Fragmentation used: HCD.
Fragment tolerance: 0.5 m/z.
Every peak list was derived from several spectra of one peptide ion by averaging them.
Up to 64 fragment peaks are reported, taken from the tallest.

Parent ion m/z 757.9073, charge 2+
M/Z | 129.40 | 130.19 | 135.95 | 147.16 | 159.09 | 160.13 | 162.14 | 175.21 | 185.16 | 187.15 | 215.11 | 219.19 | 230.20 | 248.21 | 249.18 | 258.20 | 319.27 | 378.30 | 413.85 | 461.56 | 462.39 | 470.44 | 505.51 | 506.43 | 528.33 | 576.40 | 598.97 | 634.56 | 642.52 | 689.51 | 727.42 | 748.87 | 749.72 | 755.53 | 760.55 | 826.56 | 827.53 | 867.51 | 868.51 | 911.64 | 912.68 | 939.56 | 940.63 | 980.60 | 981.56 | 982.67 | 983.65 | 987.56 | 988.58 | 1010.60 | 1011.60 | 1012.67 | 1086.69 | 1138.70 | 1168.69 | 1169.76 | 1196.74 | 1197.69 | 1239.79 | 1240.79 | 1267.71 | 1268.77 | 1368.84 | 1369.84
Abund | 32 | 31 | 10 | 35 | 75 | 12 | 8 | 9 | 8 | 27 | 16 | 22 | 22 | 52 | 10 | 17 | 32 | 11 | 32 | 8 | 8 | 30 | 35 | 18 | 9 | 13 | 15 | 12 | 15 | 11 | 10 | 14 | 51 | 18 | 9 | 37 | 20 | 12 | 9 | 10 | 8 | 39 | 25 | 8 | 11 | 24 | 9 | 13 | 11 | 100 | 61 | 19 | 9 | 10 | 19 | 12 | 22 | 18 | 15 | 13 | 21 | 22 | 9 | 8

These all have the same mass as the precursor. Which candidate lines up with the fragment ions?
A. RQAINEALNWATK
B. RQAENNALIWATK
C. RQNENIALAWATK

Best fit: C
The counts of b and y ions that match are 10 for A, 10 for B and 22 for C.

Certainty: very high
Marked peaks: b9 1010.60, imm. W 159.09, b9 M+1 1011.60, y2 248.21, b8 939.56, b7 826.56, y4 505.51, y1 147.16, b7++ 413.85, y3 319.27, b8++ 470.44, b8 M+1 940.63, y2-H2O 230.20, b10 1196.74, b11 1267.71, b7 M+1 827.53, a10 1168.69, b10 M+1 1197.69, b6 755.53, b10++ 598.97, p-H2O++ 748.87, y5 576.40, y9 987.56, b11++ 634.56, b6++ 378.30, y6 689.51, a6 727.42, b12 1368.84, b4 528.33, y7 760.55, b12 M+1 1369.84